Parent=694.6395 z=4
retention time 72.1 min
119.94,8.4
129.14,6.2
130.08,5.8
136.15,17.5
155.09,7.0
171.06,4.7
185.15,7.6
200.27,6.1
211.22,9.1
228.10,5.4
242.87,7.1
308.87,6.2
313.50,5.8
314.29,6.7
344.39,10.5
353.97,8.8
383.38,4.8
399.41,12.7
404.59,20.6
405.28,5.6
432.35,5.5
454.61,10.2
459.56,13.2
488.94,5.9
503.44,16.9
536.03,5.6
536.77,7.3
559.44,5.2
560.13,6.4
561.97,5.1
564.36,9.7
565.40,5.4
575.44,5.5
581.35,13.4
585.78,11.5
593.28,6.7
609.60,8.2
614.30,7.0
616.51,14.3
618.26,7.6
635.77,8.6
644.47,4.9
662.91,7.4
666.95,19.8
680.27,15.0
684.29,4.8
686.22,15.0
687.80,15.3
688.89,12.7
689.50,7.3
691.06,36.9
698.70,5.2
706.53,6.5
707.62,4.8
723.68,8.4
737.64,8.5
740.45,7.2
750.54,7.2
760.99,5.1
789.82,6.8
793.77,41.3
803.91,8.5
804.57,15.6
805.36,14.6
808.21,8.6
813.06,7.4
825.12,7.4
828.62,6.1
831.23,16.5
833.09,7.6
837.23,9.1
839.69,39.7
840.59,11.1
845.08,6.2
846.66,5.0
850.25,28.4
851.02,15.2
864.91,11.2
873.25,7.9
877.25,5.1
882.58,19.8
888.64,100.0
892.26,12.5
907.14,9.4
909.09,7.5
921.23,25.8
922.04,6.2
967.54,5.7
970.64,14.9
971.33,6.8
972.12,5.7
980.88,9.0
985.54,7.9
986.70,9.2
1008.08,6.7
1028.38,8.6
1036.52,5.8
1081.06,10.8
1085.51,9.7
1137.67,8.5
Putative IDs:
1. INGNPIKVVYAYSRPEWTALVTRK: 0.99
Calculated monoisotopic mass: 2774.5232 Da | Precursor error: +2.1 ppm | Matched intensity: 33% | Bond coverage: 14 of 23
Fragment assignments: Imm-Y = 136.15 | b2-17 = 211.22 | y6(2+) = 344.39 | b4 = 399.41 | y3 = 404.59 | y4 = 503.44 | b11(2+) = 585.78 | b6 = 609.60 | y5 = 616.51 | b12(2+) = 666.95 | y6 = 687.80 | b7 = 737.64 | b15(2+) = 837.23 | y14(2+) = 839.69 | y23(3+) = 888.64 | y15(2+) = 921.23 | y16(2+) = 970.64 | b19(2+) = 1081.06

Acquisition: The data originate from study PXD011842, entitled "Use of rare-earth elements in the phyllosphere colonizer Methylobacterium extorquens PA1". The sample analysed here came from Methylorubrum extorquens PA1. Experimental condition: strain: PA1; material: bacterial cells. The sample was digested using trypsin. Acquisition details: instrument Orbitrap Fusion, fragmentation HCD. Low-resolution MS/MS; allow 0.5 m/z on fragment masses.